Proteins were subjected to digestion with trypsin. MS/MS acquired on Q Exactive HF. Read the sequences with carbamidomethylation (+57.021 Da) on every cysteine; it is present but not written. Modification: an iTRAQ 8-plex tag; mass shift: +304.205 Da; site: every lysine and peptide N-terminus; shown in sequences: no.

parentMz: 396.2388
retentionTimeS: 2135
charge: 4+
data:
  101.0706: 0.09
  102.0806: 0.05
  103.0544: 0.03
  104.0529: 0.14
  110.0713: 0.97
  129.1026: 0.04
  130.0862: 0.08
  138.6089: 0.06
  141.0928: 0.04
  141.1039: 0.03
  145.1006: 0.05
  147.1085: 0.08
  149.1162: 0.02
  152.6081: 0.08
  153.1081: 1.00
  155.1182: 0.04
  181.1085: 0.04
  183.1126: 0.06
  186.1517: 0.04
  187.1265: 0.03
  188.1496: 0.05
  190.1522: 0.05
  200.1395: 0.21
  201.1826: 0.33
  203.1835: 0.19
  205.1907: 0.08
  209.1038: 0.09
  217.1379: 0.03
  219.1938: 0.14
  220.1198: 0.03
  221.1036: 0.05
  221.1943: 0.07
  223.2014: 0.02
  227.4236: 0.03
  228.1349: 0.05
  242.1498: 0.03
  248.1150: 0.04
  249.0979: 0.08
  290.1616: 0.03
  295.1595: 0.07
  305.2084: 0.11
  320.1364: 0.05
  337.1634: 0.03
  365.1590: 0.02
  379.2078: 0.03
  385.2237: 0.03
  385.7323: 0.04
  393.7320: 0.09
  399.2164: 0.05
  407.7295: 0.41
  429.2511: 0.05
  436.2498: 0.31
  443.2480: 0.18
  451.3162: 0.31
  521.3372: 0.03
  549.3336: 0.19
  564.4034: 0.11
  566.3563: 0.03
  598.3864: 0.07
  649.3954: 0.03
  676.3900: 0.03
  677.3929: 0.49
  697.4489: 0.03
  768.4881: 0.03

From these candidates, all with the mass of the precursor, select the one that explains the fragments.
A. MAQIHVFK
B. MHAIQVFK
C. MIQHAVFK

Option C. The matched b and y ions number 5 for A, 5 for B and 9 for C.

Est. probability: 0.99
Fragment annotation: {"immonium Q": 101.0706, "immonium M": 104.0529, "immonium H": 110.0713, "internal-HA-CO": 181.1085, "internal-HA": 209.1038, "internal-IQ": 242.1498, "internal-IQH": 379.2078, "b4-NH3²⁺": 399.2164, "b4²⁺": 407.7295, "b1": 436.2498, "b5²⁺": 443.2480, "y1": 451.3162, "a2": 521.3372, "b2": 549.3336, "y2": 598.3864, "a3": 649.3954, "b3": 677.3929, "y3": 697.4489, "y4": 768.4881}